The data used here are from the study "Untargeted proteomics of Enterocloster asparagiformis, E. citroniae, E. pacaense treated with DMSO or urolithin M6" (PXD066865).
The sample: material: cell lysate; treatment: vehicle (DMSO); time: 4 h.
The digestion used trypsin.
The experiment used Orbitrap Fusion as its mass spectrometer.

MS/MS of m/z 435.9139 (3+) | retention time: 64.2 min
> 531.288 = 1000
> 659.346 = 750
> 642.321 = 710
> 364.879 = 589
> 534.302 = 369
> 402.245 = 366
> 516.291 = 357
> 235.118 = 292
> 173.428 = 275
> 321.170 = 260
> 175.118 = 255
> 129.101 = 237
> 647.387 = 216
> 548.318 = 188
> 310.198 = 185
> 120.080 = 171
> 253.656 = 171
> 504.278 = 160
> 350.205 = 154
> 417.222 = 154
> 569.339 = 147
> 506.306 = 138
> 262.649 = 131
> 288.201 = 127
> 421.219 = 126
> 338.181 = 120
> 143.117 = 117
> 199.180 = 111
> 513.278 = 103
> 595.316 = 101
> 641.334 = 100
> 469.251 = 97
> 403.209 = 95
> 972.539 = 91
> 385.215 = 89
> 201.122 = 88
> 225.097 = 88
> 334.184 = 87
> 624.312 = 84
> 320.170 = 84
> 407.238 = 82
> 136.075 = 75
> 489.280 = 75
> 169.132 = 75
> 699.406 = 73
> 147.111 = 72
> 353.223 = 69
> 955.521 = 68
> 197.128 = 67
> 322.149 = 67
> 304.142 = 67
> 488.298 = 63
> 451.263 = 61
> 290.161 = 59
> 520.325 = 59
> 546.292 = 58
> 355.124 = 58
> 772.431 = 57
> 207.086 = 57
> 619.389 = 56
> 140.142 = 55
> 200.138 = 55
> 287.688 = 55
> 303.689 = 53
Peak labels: 175.12 [y1 +R], 288.20 [y2 +L], 402.25 [y3 +N], 531.29 [y4 +E], 659.35 [y5 +Q], 772.43 [y6 +I], 972.54 [y8 +SI], 197.13 [b2 +VP], 334.18 [b3 +H], 421.22 [b4 +S], 534.30 [b5 +I], 647.39 [b6 +I], 385.22 [y3-NH3], 513.28 [y4-H2O], 641.33 [y5-H2O], 642.32 [y5-NH3], 321.17 [y5-H2O²⁺], 955.52 [y8-NH3], 595.32 [y10-NH3²⁺], 403.21 [b4-H2O], 516.29 [b5-H2O], 169.13 [a2], 506.31 [a5], 619.39 [a6], 201.12 [int(SI)], 207.09 [int(HS-H2O)], 225.10 [int(HS)], 235.12 [int(PH)], 304.14 [int(PHS-H2O)], 320.17 [int(HSI-H2O)], 322.15 [int(PHS)], 338.18 [int(HSI)], 451.26 [int(HSII)], 548.32 [int(PHSII)]
Candidate: VPHSIIQENLR
Assignment confidence: confident, 99%
PTMs: none; Formula: C57H96N18O17; Bond coverage: 9 of 10; Precursor neutral mass: 1304.720 Da; Residues whose order the peaks leave open: V1-P2